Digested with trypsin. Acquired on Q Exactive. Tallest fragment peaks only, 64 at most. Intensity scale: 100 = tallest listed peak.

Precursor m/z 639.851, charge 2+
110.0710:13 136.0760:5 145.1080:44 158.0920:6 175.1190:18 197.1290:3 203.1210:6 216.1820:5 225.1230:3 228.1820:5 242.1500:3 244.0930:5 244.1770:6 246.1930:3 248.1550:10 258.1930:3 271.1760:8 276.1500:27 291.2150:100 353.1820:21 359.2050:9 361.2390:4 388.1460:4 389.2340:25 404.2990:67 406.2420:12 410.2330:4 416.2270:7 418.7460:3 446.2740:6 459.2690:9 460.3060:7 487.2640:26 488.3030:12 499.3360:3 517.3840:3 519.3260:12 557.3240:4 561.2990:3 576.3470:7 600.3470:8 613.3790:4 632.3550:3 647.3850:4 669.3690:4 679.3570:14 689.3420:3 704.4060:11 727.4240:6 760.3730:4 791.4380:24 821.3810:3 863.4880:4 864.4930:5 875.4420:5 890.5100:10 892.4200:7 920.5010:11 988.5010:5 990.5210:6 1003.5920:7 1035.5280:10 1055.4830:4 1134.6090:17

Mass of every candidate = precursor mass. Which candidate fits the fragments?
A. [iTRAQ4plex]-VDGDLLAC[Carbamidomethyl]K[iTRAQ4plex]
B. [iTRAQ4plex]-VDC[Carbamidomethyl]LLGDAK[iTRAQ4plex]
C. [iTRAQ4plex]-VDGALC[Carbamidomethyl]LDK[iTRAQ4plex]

The answer is C, [iTRAQ4plex]-VDGALC[Carbamidomethyl]LDK[iTRAQ4plex].

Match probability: 0.99
Fragment matches: intact tag 145.11, a1 216.18, int GAL 242.15, int DGA 244.09, b1 244.18, y1 291.22, b2 359.21, y2 406.24, b3 416.23, a4 459.27, b4 487.26, y3 519.33, b5 600.35, y4 679.36, b6 760.37, y7 920.50, y8 1035.53